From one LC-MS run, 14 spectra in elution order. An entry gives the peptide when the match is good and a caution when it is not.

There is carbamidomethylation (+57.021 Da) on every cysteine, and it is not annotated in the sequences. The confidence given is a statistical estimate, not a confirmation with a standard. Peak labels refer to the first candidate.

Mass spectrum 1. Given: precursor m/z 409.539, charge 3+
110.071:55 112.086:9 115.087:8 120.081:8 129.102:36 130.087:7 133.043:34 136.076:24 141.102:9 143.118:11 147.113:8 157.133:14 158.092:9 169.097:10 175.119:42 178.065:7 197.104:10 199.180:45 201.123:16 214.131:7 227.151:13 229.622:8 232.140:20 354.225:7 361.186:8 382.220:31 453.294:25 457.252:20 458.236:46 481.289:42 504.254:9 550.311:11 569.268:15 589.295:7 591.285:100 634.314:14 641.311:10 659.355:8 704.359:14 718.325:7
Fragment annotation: 175.119 [y1] | 232.140 [y2] | 361.186 [y3] | 458.236 [y4] | 229.622 [y4++] | 214.131 [b2] | 382.220 [b4] | 481.289 [b5] | 158.092 [y1-NH3] | 569.268 [y5-NH3] | 197.104 [b2-NH3] | 354.225 [a4] | 453.294 [a5] | 112.086 [imm(R-NH3)] | 133.043 [imm(C(cam))]
Likeliest peptide: GRPAVCQPQ[Deamidated]GR
Chance of being right: 0.99
Bond coverage: 7 of 10 | From protein: Keratinocyte proline-rich protein (KPRP, Q5T749) | Residues: 167-177 | Taxon: Homo sapiens

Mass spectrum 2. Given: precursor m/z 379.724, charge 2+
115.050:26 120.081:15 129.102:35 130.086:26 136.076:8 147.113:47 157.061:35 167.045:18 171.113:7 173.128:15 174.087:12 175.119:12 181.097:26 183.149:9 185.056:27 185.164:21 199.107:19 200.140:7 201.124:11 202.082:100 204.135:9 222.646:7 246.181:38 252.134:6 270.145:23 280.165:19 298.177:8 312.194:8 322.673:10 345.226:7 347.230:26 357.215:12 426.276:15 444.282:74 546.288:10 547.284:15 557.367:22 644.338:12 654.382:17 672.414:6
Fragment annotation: 147.113 [y1] | 246.181 [y2] | 347.230 [y3] | 444.282 [y4] | 222.646 [y4++] | 557.367 [y5] | 202.082 [b2] | 129.102 [y1-H2O] | 130.086 [y1-NH3] | 426.276 [y4-H2O] | 654.382 [y6-NH3] | 185.056 [b2-NH3] | 174.087 [a2] | 171.113 [int. PT-CO] | 173.128 [int. TV-CO] | 181.097 [int. PT-H2O] | 199.107 [int. PT] | 201.124 [int. TV] | 280.165 [int. PTV-H2O] | 298.177 [int. PTV] | 312.194 [int. LPT]
Likeliest peptide: SNLPTVK
Chance of being right: 0.99
Bond coverage: 5 of 6

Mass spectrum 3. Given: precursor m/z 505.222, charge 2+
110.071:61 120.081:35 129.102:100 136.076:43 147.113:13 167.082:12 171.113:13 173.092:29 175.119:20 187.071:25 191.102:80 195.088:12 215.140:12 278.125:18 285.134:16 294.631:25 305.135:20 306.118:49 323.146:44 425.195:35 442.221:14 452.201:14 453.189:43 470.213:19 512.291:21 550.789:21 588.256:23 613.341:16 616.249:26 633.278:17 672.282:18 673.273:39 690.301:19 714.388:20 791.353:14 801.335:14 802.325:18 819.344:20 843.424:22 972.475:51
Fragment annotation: 191.102 [y2] | 323.146 [b3] | 470.213 [b4] | 633.278 [b5] | 690.301 [b6] | 819.344 [b7] | 173.092 [y2-H2O] | 305.135 [b3-H2O] | 306.118 [b3-NH3] | 452.201 [b4-H2O] | 453.189 [b4-NH3] | 616.249 [b5-NH3] | 672.282 [b6-H2O] | 673.273 [b6-NH3] | 801.335 [b7-H2O] | 442.221 [a4] | 187.071 [int. GE] | 195.088 [int. GH] | 285.134 [int. HF] | 110.071 [imm(H)] | 120.081 [imm(F)] | 136.076 [imm(Y)]
Likeliest peptide: QGHFYGETA
Chance of being right: 0.99
Bond coverage: 5 of 8 | From protein: Polymeric immunoglobulin receptor (PIGR, P01833) | Residues: 548-556 | Taxon: Homo sapiens

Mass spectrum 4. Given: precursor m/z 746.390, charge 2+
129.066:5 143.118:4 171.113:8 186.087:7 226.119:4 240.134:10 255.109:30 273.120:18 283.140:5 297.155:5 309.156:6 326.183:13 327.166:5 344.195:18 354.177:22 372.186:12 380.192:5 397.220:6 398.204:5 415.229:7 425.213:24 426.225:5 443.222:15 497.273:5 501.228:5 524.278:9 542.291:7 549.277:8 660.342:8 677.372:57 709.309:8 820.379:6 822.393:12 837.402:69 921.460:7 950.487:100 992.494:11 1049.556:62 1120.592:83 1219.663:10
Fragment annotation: 677.372 [y5] | 837.402 [y6] | 950.487 [y7] | 1049.556 [y8] | 1120.592 [y9] | 1219.663 [y10] | 129.066 [b2] | 186.087 [b3] | 273.120 [b4] | 372.186 [b5] | 443.222 [b6] | 542.291 [b7] | 660.342 [y5-NH3] | 820.379 [y6-NH3] | 255.109 [b4-H2O] | 354.177 [b5-H2O] | 425.213 [b6-H2O] | 524.278 [b7-H2O] | 344.195 [a5] | 415.229 [a6] | 143.118 [int. VA-CO] | 171.113 [int. VA]
Likeliest peptide: AGGSVAVLCPYNRK
Chance of being right: 0.99
Bond coverage: 8 of 13 | From protein: Polymeric immunoglobulin receptor (PIGR, P01833) | Residues: 363-376 | Taxon: Homo sapiens

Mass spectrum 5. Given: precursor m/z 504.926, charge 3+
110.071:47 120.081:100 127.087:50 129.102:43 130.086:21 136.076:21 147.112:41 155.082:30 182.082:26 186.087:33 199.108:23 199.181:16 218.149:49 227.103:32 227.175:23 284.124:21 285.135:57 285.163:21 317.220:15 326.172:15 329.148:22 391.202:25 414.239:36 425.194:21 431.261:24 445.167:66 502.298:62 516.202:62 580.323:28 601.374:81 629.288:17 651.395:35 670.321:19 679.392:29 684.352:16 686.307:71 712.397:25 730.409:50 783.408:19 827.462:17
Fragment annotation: 147.112 [y1] | 218.149 [y2] | 317.220 [y3] | 431.261 [y4] | 502.298 [y5] | 730.409 [y7] | 827.462 [y8] | 414.239 [y8++] | 285.135 [b2] | 445.167 [b3] | 516.202 [b4] | 629.288 [b5] | 686.307 [b6] | 129.102 [y1-H2O] | 130.086 [y1-NH3] | 712.397 [y7-H2O] | 127.087 [int. GP-CO] | 155.082 [int. GP] | 186.087 [int. AN] | 199.108 [int. PE-CO] | 227.103 [int. PE] | 284.124 [int. GPE] | 326.172 [int. PEV] | 110.071 [imm(H)] | 120.081 [imm(F)]
Likeliest peptide: FHCALGPEVANVAK
Chance of being right: 0.99
Bond coverage: 11 of 13 | From protein: Polymeric immunoglobulin receptor (PIGR, P01833) | Residues: 255-268 | Taxon: Homo sapiens

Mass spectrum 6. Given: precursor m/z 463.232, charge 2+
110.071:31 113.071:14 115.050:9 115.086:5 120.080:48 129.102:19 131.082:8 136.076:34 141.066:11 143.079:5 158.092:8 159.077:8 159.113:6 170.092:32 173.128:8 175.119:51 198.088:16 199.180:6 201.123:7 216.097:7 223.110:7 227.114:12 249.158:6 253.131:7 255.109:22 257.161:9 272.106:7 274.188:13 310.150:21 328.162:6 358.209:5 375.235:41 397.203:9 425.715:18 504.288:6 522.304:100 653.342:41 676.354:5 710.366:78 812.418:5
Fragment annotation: 175.119 [y1] | 274.188 [y2] | 375.235 [y3] | 522.304 [y4] | 653.342 [y5] | 710.366 [y6] | 115.050 [b2] | 216.097 [b3] | 158.092 [y1-NH3] | 257.161 [y2-NH3] | 358.209 [y3-NH3] | 504.288 [y4-H2O] | 397.203 [y7-H2O++] | 425.715 [y8-H2O++] | 198.088 [b3-H2O] | 255.109 [b4-H2O] | 131.082 [int. GT-CO] | 141.066 [int. GT-H2O] | 159.077 [int. GT] | 173.128 [int. TV-CO] | 201.123 [int. TV] | 120.080 [imm(F)]
Likeliest peptide: GGTGMFTVR
Chance of being right: 0.99
Bond coverage: 7 of 8 | From protein: Uromodulin (UMOD, P07911) | Residues: 451-459 | Taxon: Homo sapiens

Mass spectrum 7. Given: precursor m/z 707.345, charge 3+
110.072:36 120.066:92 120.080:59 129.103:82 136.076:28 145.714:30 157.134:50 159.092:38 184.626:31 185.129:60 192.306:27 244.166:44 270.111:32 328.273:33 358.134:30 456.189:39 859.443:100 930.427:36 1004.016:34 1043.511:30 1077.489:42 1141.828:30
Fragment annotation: none
Likeliest peptide: unidentified

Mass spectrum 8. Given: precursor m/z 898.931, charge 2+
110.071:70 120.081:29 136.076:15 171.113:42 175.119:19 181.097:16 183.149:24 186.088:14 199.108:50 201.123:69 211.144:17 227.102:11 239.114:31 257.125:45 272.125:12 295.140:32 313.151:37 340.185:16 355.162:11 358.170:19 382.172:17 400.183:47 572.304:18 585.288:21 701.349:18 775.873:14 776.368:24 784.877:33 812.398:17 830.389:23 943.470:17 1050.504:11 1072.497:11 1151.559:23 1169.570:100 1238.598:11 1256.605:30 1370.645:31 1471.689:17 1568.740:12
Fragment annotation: 257.125 [y2] | 358.170 [y3] | 572.304 [y5] | 701.349 [y6] | 830.389 [y7] | 943.470 [y8] | 1169.570 [y10] | 585.288 [y10++] | 1256.605 [y11] | 1370.645 [y12] | 1471.689 [y13] | 1568.740 [y14] | 784.877 [y14++] | 239.114 [y2-H2O] | 1151.559 [y10-H2O] | 1238.598 [y11-H2O] | 775.873 [y14-H2O++] | 776.368 [y14-NH3++] | 201.123 [a2] | 171.113 [int. PT-CO] | 181.097 [int. PT-H2O] | 183.149 [int. IP-CO] | 199.108 [int. PT] | 211.144 [int. IP] | 227.102 [int. PE] | 295.140 [int. PTN-H2O] | 313.151 [int. PTN] | 340.185 [int. PEL] | 400.183 [int. PTNS] | 110.071 [imm(H)]
Likeliest peptide: DIPTNSPELEETLTHT
Chance of being right: 0.99
Bond coverage: 11 of 15 | From protein: Kininogen-1 (KNG1, P01042) | Residues: 270-285 | Taxon: Homo sapiens

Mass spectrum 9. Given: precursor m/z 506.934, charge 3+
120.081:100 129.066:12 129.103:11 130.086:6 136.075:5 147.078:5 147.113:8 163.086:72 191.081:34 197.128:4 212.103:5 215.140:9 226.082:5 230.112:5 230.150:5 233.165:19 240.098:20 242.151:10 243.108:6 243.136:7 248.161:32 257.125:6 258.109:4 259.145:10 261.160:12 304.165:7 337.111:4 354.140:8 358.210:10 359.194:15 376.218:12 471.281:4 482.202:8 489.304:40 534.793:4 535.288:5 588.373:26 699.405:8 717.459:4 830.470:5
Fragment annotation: 147.113 [y1] | 248.161 [y2] | 376.218 [y3] | 489.304 [y4] | 588.373 [y5] | 830.470 [y7] | 191.081 [b1] | 304.165 [b2] | 129.103 [y1-H2O] | 130.086 [y1-NH3] | 230.150 [y2-H2O] | 358.210 [y3-H2O] | 359.194 [y3-NH3] | 699.405 [y6-NH3] | 534.793 [y9-H2O++] | 535.288 [y9-NH3++] | 163.086 [a1] | 212.103 [int. QT-H2O] | 215.140 [int. LE-CO] | 230.112 [int. QT] | 240.098 [int. EQ-H2O] | 242.151 [int. LQ] | 243.108 [int. QN] | 243.136 [int. LE] | 257.125 [int. QQ] | 258.109 [int. EQ] | 120.081 [imm(F)]
Likeliest peptide: [Carbamyl]-FLEQQNQVLQTK
Chance of being right: 0.85
Bond coverage: 8 of 11

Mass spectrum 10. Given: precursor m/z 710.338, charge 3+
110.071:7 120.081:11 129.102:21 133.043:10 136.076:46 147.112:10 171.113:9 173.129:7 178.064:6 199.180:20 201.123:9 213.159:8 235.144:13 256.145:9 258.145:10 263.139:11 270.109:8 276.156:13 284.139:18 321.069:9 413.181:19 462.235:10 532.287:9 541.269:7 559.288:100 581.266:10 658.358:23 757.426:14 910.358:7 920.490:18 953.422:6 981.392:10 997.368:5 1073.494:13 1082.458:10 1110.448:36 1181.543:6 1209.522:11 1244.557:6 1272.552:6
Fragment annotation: 147.112 [y1] | 276.156 [y2] | 462.235 [y3] | 559.288 [y4] | 658.358 [y5] | 757.426 [y6] | 920.490 [y7] | 171.113 [b2] | 1110.448 [b10] | 1209.522 [b11] | 129.102 [y1-H2O] | 258.145 [y2-H2O] | 1082.458 [a10] | 173.129 [int. SL-CO] | 201.123 [int. SL] | 235.144 [int. VY-CO] | 256.145 [int. PW-CO] | 263.139 [int. VY] | 284.139 [int. PW] | 413.181 [int. PWE] | 133.043 [imm(C(cam))] | 136.076 [imm(Y)]
Likeliest peptide: LGQSLDCNAEVYVVPWEK, carrying a sodium ion in place of a proton (+21.982 Da) at an undetermined site
Chance of being right: 0.90
From protein: Kininogen-1 (KNG1, P01042) | Residues: 345-362 | Taxon: Homo sapiens

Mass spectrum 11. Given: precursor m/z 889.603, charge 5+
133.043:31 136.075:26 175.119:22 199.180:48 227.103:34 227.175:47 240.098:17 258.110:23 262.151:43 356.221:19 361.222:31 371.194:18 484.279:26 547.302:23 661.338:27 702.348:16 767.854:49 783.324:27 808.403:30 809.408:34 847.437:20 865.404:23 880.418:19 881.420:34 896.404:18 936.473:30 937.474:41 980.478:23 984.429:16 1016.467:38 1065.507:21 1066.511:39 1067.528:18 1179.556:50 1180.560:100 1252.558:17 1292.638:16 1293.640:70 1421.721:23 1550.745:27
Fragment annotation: 808.403 [y7] | 865.404 [y8] | 767.854 [y14++] | 984.429 [y18++] | 783.324 [b6] | 896.404 [b7] | 133.043 [imm(C(cam))] | 809.408 [y7 13C]
Likeliest peptide: ISCQFM[Oxidation]LCPELPPNCIEAVVVADSCPQCGQVGCVHAGHK selected as M+3
Chance of being right: 0.60

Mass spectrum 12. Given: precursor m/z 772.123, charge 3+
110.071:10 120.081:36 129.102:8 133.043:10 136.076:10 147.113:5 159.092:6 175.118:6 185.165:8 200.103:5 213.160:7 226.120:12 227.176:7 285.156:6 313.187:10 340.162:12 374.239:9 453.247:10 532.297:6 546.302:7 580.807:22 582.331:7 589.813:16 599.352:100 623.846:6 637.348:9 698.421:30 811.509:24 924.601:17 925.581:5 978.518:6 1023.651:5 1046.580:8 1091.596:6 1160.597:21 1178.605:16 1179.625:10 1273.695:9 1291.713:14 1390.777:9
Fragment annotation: 147.113 [y1] | 374.239 [y3] | 599.352 [y5] | 698.421 [y6] | 811.509 [y7] | 924.601 [y8] | 1023.651 [y9] | 285.156 [b3] | 978.518 [b9] | 1091.596 [b10] | 546.302 [b10++] | 1178.605 [b11] | 589.813 [b11++] | 1291.713 [b12] | 1390.777 [b13] | 582.331 [y5-NH3] | 1160.597 [b11-H2O] | 580.807 [b11-H2O++] | 1273.695 [b12-H2O] | 637.348 [b12-H2O++] | 129.102 [a2] | 185.165 [int. LV-CO] | 213.160 [int. LV] | 226.120 [int. PQ] | 227.176 [int. IL] | 340.162 [int. PQN] | 453.247 [int. PQNL] | 110.071 [imm(H)]
Likeliest peptide: VGQLQLSHN[Deamidated]LSLVILVPQNLK
Chance of being right: 0.75
Competing matches: VGQLQ[Deamidated]LSHNLSLVILVPQNLK 0.20
From protein: Plasma protease C1 inhibitor (SERPING1, P05155) | Residues: 344-364 | Taxon: Homo sapiens

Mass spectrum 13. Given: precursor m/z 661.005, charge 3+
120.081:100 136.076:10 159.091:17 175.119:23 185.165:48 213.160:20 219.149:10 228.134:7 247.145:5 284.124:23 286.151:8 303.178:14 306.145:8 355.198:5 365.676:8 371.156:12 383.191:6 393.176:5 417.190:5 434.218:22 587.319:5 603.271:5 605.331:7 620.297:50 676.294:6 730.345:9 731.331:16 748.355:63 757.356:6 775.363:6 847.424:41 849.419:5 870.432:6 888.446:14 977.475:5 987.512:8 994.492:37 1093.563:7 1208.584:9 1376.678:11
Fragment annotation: 175.119 [y1] | 303.178 [y2] | 434.218 [y3] | 620.297 [y4] | 748.355 [y5] | 847.424 [y6] | 994.492 [y7] | 1093.563 [y8] | 1208.584 [y9] | 1376.678 [y11] | 213.160 [b2] | 605.331 [b6] | 888.446 [b9] | 987.512 [b10] | 286.151 [y2-NH3] | 417.190 [y3-NH3] | 603.271 [y4-NH3] | 731.331 [y5-NH3] | 587.319 [b6-H2O] | 870.432 [b9-H2O] | 185.165 [a2] | 219.149 [int. VF-CO] | 228.134 [int. VQ] | 247.145 [int. VF] | 284.124 [int. PAD] | 306.145 [int. TGF] | 371.156 [int. SPAD] | 383.191 [int. PADV] | 393.176 [int. TGFS] | 120.081 [imm(F)] | 159.091 [imm(W)]
Likeliest peptide: LVTGFSPADVFVQWMQR
Chance of being right: 0.99
Bond coverage: 11 of 16

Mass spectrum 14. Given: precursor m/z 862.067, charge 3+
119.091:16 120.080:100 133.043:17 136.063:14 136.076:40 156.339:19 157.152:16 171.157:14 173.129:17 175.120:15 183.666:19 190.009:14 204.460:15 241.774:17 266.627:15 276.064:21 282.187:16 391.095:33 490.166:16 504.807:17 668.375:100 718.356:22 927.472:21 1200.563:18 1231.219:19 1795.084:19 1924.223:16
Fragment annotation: 668.375 [y6] | 927.472 [y8] | 276.064 [b2] | 391.095 [b3] | 490.166 [b4] | 120.080 [imm(F)] | 133.043 [imm(C(cam))]
Likeliest peptide: DCDVLTAVSEFFNASCVPVNNPK selected as M+1
Chance of being right: 0.55
Competing matches: DCDVLTAVSEFFN[Deamidated]ASCVPVNNPK 0.05

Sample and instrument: Sample origin: Homo sapiens. The study asks whether a non-polymerizing form of uromodulin that keeps the external hydrophobic patch (THP+EHP) exists in urine and serum. Uromodulin was immunoprecipitated from human urine (after removing polymerizing THP) or from serum and digested with trypsin or chymotrypsin to map its C terminus by LC-MS/MS with different fragmentation modes. Sample details: material: urine; method: Orbitrap Exploris 480, FAIMS 3 compensation voltages, 180 min gradient. The protein sample was treated with trypsin for digestion. MS/MS fragmentation: HCD.